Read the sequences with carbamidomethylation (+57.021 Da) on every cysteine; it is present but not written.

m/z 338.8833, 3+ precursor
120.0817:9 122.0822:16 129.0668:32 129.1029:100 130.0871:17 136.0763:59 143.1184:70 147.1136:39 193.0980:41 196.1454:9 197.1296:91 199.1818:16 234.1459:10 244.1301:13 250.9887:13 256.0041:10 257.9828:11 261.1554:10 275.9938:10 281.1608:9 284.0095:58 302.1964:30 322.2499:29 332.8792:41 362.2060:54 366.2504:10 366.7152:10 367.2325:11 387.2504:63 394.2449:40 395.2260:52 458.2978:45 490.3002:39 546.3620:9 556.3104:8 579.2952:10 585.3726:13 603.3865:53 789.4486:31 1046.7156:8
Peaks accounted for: 147.1136 y1; 261.1554 y2; 362.2060 y3; 490.3002 y4; 603.3865 y5; 302.1964 y5(2+); 387.2504 y7(2+); 129.1029 y1-H2O; 130.0871 y1-NH3; 244.1301 y2-NH3; 585.3726 y5-H2O; 281.1608 b3-H2O; 394.2449 b4-H2O; 332.8792 prec-H2O(3+)
Suggested sequence: QIGIIKTNK [very high]
Modified residues: none | Error: +4.7 ppm | Explained intensity: 43% | Bonds covered: 6 of 8 | Observed mass: 1013.628 Da | Residues the ladder does not order: Q1-I2, G3-I4

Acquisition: Organism of origin: Homo sapiens. Protease used: trypsin. Fragmentation: HCD.